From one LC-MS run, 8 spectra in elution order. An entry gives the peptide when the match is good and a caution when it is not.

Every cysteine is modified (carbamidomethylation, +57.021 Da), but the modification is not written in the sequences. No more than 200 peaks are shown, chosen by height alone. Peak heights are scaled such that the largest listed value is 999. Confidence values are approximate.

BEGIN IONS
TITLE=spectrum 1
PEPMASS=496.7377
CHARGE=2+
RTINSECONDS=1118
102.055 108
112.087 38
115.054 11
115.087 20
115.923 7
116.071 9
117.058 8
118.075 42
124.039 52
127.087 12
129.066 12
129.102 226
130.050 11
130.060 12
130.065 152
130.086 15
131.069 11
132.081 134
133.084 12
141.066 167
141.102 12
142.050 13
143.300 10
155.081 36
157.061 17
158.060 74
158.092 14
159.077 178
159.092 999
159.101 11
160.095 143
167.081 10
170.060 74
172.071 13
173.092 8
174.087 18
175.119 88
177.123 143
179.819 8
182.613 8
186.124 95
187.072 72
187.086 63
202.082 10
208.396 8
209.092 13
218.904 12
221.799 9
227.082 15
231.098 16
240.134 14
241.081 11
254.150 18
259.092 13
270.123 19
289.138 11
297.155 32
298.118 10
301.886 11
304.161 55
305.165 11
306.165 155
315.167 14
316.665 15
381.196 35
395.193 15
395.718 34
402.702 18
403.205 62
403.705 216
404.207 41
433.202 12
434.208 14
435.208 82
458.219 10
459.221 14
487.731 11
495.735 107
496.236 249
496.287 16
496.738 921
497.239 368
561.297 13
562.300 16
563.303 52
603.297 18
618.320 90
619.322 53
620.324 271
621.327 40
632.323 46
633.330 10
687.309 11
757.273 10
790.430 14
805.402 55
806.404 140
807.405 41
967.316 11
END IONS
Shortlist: {"GEWGKEER at M+2": "90%"}
Calculated monoisotopic mass: 989.4567 Da
Residues whose order the peaks leave open: G1-E2
Assignments:
* 102.06 = imm. E
* 112.09 = imm. R-NH3
* 158.09 = y(1)-NH3
* 159.08 = a(2)
* 159.09 = imm. W
* 160.10 = imm. W isotope
* 175.12 = y(1)
* 187.07 = b(2)
* 297.16 = int(GKE-H2O)
* 304.16 = y(2)
* 305.17 = y(2) isotope
* 315.17 = int(GKE)
* 402.70 = y(6) 2+
* 403.21 = y(6) 2+ isotope
* 403.71 = y(6) 2+ 2nd isotope
* 404.21 = y(6) 2+ 3rd isotope
* 433.20 = y(3)
* 458.22 = y(7)-H2O 2+
* 495.74 = p 2+
* 496.24 = p 2+ isotope
* 496.74 = p 2+ 2nd isotope
* 497.24 = p 2+ 3rd isotope
* 561.30 = y(4)
* 562.30 = y(4) isotope
* 563.30 = y(4) 2nd isotope
* 618.32 = y(5)
* 619.32 = y(5) isotope
* 620.32 = y(5) 2nd isotope
* 621.33 = y(5) 3rd isotope
* 687.31 = b(6)

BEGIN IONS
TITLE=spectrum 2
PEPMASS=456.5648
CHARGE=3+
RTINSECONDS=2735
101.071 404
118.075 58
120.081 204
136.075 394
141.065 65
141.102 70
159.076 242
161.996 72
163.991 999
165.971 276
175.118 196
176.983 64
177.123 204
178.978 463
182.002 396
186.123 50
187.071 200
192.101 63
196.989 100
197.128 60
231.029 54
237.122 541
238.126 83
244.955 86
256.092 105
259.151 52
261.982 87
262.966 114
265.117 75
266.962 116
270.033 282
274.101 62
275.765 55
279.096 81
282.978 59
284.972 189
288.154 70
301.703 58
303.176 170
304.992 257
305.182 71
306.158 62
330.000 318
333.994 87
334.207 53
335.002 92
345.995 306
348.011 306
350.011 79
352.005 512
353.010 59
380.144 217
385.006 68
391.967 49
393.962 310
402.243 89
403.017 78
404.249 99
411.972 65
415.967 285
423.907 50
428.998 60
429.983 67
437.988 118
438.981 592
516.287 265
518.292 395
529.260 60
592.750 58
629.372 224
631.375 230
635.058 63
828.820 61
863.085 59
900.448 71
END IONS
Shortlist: {"TYDASAQLNVQR at M+2": "95%"}
Calculated monoisotopic mass: 1364.6684 Da
Residues whose order the peaks leave open: T1-Y2, A4-Q7
Assignments:
* 101.07 = imm. Q
* 136.08 = imm. Y
* 175.12 = y(1)
* 237.12 = a(2)
* 238.13 = a(2) isotope
* 265.12 = b(2)
* 303.18 = y(2)
* 380.14 = b(3)
* 402.24 = y(3)
* 516.29 = y(4)
* 629.37 = y(5)

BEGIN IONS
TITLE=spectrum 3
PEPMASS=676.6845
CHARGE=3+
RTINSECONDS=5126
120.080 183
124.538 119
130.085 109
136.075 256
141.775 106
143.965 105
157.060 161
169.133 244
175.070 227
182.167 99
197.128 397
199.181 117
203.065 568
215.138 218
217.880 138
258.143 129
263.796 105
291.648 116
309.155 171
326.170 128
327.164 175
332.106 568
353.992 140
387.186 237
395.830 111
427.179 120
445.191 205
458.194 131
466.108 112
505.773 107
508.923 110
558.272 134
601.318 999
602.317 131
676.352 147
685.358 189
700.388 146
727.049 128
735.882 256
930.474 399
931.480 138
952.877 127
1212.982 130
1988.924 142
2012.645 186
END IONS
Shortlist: {"SDELLTPTQITEVPVEEK": "90%"}
Calculated monoisotopic mass: 2027.0310 Da
Mass error: +0.3 ppm
Residues whose order the peaks leave open: S1-D2, P7-I10, T11-E12, P14-K18
Assignments:
* 130.09 = y(1)-NH3
* 169.13 = int(VP-CO)
* 175.07 = a(2)
* 197.13 = int(VP)
* 203.07 = b(2)
* 215.14 = int(LT)
* 258.14 = y(2)-H2O
* 309.16 = int(PTQ-H2O)
* 326.17 = int(EVP)
* 327.16 = int(PTQ)
* 332.11 = b(3)
* 387.19 = y(3)-H2O
* 427.18 = b(4)-H2O
* 445.19 = b(4)
* 558.27 = b(5)
* 601.32 = y(5)
* 602.32 = y(5) isotope
* 685.36 = y(12) 2+
* 700.39 = y(6)
* 735.88 = y(13) 2+
* 930.47 = y(8)
* 931.48 = y(8) isotope

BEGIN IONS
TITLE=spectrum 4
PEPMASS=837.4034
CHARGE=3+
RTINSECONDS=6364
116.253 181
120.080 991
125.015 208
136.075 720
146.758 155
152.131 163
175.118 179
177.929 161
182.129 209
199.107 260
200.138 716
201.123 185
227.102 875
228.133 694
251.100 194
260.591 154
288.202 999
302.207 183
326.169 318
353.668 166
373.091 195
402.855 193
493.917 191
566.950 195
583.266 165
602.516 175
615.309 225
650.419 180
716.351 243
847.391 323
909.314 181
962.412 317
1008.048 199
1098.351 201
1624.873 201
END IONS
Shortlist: {"QVYENGTVFAPEVLDMTPDDIR at M+1": "90%"}
Calculated monoisotopic mass: 2508.1843 Da
Residues whose order the peaks leave open: Q1-V2, Y3-L14, P18-D20
Assignments:
* 120.08 = imm. F
* 136.08 = imm. Y
* 175.12 = y(1)
* 199.11 = int(TP)
* 200.14 = a(2)
* 201.12 = int(TV)
* 227.10 = int(PE)
* 228.13 = b(2)
* 288.20 = y(2)
* 326.17 = int(PEV)
* 615.31 = y(5)
* 716.35 = y(6)
* 847.39 = y(7)
* 962.41 = y(8)

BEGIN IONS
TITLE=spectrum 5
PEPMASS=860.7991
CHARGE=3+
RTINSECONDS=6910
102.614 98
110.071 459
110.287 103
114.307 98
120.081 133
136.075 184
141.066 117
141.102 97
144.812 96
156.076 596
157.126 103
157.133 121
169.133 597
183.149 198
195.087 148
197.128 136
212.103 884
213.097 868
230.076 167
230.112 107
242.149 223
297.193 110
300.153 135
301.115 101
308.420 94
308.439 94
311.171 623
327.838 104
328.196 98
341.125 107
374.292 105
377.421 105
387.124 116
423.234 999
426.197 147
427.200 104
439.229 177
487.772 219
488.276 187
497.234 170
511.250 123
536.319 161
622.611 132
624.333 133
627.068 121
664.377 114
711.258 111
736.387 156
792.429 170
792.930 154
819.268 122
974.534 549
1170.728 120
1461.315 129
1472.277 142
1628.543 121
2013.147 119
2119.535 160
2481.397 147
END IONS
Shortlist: {"ADIAGTLQINLPVNDAPNVQLPIGH": "90%"}
Calculated monoisotopic mass: 2579.3708 Da
Mass error: +1.8 ppm
Residues whose order the peaks leave open: A1-I3, A4-N10, L11-A16, P17-V19, P22-I23
Assignments:
* 110.07 = imm. H
* 156.08 = y(1)
* 195.09 = y(2)-H2O
* 212.10 = int(AGT-H2O)
* 213.10 = y(2)
* 230.11 = int(AGT)
* 242.15 = int(IAG)
* 300.15 = b(3)
* 301.12 = int(NDA)
* 311.17 = int(PVN)
* 423.23 = y(4)
* 426.20 = int(PVND)
* 439.23 = int(PNVQ)
* 487.77 = y(9) 2+
* 488.28 = y(9) 2+ isotope
* 497.23 = int(PVNDA)
* 511.25 = b(6)-H2O
* 536.32 = y(5)
* 624.33 = b(7)-H2O
* 664.38 = y(6)
* 792.43 = y(15) 2+
* 792.93 = y(15) 2+ isotope
* 974.53 = y(9)

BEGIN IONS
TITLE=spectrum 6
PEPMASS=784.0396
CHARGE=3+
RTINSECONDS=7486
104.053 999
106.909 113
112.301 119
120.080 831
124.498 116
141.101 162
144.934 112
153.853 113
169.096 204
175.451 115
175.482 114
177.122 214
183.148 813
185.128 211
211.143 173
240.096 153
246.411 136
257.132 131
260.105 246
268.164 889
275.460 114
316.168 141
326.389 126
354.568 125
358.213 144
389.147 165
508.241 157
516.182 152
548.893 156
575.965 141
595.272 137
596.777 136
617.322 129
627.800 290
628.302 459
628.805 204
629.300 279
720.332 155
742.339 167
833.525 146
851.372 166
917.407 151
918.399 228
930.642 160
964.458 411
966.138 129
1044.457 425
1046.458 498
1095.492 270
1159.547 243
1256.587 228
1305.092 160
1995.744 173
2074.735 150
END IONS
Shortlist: {"LAMQEFMIMPIGASSFSEAMR at M+3": "45%"}
Assignments:
* 104.05 = imm. M
* 120.08 = imm. F
* 185.13 = b(2)
* 268.16 = int(PIG)
* 316.17 = b(3)
* 389.15 = int(MQE)
* 720.33 = b(6)
* 851.37 = b(7)
* 964.46 = b(8)
* 1095.49 = b(9)

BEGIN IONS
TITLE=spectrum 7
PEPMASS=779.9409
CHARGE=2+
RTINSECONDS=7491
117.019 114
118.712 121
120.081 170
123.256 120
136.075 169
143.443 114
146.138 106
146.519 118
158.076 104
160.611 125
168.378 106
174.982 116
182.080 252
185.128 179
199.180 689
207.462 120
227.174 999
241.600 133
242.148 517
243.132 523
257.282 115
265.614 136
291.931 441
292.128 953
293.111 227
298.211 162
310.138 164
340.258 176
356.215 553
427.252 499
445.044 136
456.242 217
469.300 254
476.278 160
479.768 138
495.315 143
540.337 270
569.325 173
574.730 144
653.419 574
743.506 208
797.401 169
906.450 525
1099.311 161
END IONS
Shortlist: {"IILELAPDTGLLQY": "90%"}
Calculated monoisotopic mass: 1557.8654 Da
Mass error: +1.2 ppm
Residues whose order the peaks leave open: L5-A6, P7-L12
Assignments:
* 136.08 = imm. Y
* 182.08 = y(1)
* 199.18 = a(2)
* 227.17 = b(2)
* 292.13 = y(2)-H2O
* 293.11 = y(2)-NH3
* 310.14 = y(2)
* 340.26 = b(3)
* 356.22 = int(ILE)
* 427.25 = int(LELA)
* 469.30 = b(4)
* 653.42 = b(6)
* 906.45 = y(8)

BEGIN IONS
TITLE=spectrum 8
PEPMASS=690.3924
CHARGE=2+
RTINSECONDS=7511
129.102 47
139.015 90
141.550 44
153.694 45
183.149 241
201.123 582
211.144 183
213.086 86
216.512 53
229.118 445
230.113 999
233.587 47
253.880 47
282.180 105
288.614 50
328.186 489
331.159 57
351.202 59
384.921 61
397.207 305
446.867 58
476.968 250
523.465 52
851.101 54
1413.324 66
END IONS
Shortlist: {"DIVIPLADVITPN": "75%"}
Assignments:
* 183.15 = int(IP-CO)
* 201.12 = a(2)
* 211.14 = int(IP)
* 213.09 = y(2)-NH3
* 229.12 = b(2)
* 230.11 = y(2)
* 282.18 = int(PLA)
* 328.19 = b(3)
* 331.16 = y(3)
* 397.21 = int(PLAD)

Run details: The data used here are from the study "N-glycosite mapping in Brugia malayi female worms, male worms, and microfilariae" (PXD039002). The sample was prepared from Brugia malayi. Protein cleavage by trypsin. How were the spectra acquired? On Q Exactive, using HCD.